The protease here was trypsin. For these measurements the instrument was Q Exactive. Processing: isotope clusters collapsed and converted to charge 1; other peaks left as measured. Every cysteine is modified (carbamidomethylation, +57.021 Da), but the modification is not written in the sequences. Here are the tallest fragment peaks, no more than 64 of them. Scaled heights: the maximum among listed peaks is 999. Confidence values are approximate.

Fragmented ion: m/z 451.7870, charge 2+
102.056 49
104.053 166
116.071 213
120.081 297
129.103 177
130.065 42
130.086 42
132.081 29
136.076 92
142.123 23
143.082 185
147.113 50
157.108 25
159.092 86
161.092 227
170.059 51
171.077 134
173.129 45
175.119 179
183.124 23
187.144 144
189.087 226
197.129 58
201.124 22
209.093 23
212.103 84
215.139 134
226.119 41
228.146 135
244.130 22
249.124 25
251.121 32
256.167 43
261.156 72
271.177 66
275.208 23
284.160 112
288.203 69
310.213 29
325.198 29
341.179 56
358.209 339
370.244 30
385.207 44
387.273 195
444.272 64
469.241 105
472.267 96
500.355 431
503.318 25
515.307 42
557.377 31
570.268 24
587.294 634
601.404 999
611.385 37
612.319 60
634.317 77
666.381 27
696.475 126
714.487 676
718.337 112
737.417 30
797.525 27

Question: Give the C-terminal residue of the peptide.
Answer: R (arginine).

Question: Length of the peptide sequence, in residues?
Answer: Length: 8 residues.

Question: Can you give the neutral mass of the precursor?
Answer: Mass (neutral) 901.559 Da, computed as (m/z − 1.00728) × 2.

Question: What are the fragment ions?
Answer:
mz,ion
157.11,y1-H2O
161.09,a2
171.08,b2-H2O
175.12,y1
187.14,int. TL-CO
189.09,b2
197.13,int. TL-H2O
215.14,int. TL
271.18,y2-NH3
284.16,b3-H2O
288.20,y2
370.24,y3-NH3
385.21,b4-H2O
387.27,y3
500.36,y4
601.40,y5
696.48,y6-H2O
714.49,y6
797.53,y7-H2O

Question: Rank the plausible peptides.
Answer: STLTLVLR (prob. 0.99)

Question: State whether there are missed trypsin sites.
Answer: The peptide contains none.